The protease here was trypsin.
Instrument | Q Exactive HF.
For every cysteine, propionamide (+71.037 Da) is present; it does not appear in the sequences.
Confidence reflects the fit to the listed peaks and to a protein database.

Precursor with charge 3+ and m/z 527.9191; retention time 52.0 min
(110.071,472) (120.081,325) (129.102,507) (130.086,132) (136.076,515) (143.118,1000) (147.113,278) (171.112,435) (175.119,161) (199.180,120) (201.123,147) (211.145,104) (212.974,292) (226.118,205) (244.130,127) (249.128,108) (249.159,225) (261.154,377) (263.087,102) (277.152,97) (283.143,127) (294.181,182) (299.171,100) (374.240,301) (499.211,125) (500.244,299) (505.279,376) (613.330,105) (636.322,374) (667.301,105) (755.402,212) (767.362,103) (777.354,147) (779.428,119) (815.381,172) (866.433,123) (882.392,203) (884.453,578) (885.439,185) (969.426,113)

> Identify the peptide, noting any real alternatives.
NKEQLSDMMMLNK (0.99)

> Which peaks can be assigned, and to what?
ion	m/z
y1-H2O	129.102
y1-NH3	130.086
y1	147.113
b2-NH3	226.118
y2-NH3	244.130
y2	261.154
y3	374.240
b4	500.244
y4	505.279
b5	613.330
y5	636.322
y6	767.362
b7	815.381
y7	882.392
y8	969.426

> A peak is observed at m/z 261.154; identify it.
The peak at m/z 261.154 belongs to y2, i.e. the last 2 residues (NK), charge 1+.